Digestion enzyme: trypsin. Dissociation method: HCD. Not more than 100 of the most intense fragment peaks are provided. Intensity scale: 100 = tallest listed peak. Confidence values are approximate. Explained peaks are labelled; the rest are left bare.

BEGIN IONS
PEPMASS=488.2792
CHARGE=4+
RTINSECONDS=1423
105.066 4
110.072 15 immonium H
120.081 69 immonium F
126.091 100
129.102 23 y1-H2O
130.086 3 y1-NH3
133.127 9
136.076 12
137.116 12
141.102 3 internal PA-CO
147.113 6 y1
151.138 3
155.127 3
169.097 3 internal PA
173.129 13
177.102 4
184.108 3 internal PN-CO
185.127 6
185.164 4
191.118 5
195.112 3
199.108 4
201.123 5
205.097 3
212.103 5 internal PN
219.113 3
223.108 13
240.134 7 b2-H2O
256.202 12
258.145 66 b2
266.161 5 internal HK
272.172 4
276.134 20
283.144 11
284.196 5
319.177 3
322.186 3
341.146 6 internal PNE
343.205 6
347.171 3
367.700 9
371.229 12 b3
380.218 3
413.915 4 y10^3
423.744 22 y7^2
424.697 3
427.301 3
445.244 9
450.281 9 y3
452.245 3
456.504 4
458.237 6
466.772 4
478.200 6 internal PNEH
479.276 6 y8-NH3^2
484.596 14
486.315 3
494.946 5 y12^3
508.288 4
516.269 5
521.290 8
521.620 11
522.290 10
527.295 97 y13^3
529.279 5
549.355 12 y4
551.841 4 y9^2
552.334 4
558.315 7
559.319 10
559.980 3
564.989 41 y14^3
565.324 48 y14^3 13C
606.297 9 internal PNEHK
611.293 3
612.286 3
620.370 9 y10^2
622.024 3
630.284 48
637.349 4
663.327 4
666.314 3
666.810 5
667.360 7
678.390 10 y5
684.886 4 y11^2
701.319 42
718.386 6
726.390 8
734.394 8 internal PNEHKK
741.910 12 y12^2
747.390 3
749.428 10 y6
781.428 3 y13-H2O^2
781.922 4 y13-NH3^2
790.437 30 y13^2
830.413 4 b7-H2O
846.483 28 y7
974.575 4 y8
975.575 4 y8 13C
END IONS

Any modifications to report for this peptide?
Yes, as follows: acetylation on the N-terminus.

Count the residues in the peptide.
Length: 16 residues.

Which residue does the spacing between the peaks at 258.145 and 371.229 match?
It works out to 113.084, which fits leucine or isoleucine (L/I) (residue mass 113.084).

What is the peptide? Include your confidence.
#1 (+42.01)-SKIPNEHKKPAEVFRK: 0.98

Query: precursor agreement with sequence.
The calculated m/z is 488.2784, so the error is +1.5 ppm.